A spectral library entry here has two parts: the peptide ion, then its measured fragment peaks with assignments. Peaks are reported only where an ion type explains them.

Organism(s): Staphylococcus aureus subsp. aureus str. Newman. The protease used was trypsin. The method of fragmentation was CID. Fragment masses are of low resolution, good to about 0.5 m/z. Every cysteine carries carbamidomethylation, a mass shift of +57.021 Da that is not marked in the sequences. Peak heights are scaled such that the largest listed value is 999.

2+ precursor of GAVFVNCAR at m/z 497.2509
157.13 54 y1-18
175.10 72 y1
228.09 199 b3
246.14 56 y2
347.25 171 a4
375.17 232 b4
383.70 279 y6^2
433.22 551 y7^2
446.28 155 a5
474.32 540 b5
488.21 470 parent-18^2
520.25 819 y4
619.31 696 y5
730.42 147 b7-18
766.37 999 y6
802.38 56 b8-17
819.47 72 b8
ID confidence: almost certain